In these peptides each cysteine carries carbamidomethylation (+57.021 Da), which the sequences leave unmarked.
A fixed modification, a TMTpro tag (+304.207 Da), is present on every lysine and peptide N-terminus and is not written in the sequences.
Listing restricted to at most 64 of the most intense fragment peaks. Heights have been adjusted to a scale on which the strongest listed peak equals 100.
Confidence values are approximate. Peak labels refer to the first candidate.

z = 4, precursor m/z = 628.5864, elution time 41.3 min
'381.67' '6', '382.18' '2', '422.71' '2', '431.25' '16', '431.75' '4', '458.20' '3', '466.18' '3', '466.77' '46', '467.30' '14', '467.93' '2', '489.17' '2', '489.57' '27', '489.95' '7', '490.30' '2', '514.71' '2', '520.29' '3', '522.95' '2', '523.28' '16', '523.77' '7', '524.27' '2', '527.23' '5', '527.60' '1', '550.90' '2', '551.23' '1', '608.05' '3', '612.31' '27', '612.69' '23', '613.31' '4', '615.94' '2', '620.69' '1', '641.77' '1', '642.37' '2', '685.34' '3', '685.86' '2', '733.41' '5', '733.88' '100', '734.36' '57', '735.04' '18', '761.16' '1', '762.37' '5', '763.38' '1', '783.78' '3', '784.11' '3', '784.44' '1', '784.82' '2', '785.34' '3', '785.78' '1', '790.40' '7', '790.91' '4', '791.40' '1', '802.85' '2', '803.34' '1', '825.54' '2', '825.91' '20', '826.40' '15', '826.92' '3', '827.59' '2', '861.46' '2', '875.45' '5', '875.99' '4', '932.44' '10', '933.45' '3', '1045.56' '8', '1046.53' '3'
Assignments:
mz,ion
733.88,y10²⁺
466.77,b6²⁺
489.57,y10³⁺
825.91,y12²⁺
431.25,b5²⁺
523.28,b7²⁺
932.44,b6
1045.56,b7
790.40,y11²⁺
762.37,b4
875.45,y13²⁺
685.34,y9²⁺
1046.53,b7 isotope
933.45,b6 isotope
520.29,b2
861.46,b5
763.38,b4 isotope
Peptide call: SQNQVAIPSQDQEHGHK
ID confidence: 90%
Calculated monoisotopic mass: 2510.3123 Da
Intensity explained: 52%
Cleavages seen: 6 of 16
Source protein: Semenogelin-2 (SEMG2, Q95196)
Observed mass: 2510.316 Da

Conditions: The sample comes from Macaca mulatta. Protein cleavage by trypsin. Instrument of acquisition: Orbitrap Fusion. Expect fragment mass errors of up to 0.5 m/z.